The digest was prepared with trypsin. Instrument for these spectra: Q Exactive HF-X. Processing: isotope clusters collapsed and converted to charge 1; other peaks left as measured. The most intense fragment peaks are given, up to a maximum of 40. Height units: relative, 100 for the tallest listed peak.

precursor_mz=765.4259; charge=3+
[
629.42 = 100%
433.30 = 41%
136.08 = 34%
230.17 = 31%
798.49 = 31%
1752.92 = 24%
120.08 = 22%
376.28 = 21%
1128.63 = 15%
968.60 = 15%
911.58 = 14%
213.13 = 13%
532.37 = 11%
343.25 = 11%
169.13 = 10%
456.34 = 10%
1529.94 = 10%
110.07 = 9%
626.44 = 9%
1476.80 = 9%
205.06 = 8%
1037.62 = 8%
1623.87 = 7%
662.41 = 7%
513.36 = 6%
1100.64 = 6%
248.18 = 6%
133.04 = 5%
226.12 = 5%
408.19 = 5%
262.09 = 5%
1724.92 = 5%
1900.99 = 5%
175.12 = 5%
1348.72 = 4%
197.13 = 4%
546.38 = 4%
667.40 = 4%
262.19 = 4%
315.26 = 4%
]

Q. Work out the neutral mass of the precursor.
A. Take the m/z, subtract 1.00728, multiply what remains by 3, and you get 2293.256 Da.

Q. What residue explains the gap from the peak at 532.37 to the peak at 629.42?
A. Measured gap 97.05 versus residue mass 97.05: a match to proline (P).

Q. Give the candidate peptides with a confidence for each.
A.
* (+229.16)-ILGLGDLGC(+57.02)YGM(+15.99)GIPVGK(+229.16) - firm

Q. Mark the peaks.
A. 133.04 is imm C(cam), 136.08 is imm Y, 169.13 is int. PV-CO, 197.13 is int. PV, 205.06 is int. GM(+15.99), 230.17 is intact tag, 262.09 is int. GM(+15.99)G, 315.26 is a1, 343.25 is b1, 376.28 is y1, 433.30 is y2, 456.34 is b2, 513.36 is b3, 532.37 is y3, 626.44 is b4, 629.42 is y4, 798.49 is b6, 911.58 is b7, 968.60 is b8, 1100.64 is a9, 1128.63 is b9, 1348.72 is b11, 1900.99 is b17-H2O

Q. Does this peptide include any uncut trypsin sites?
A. Missed sites: 0.

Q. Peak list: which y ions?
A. y1, y2, y3 and y4.

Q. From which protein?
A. NADP-dependent malic enzyme, mitochondrial (ME3, Q16798), residues 191 to 208.

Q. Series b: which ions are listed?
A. b1, b2, b3, b4, b6, b7, b8, b9 and b11.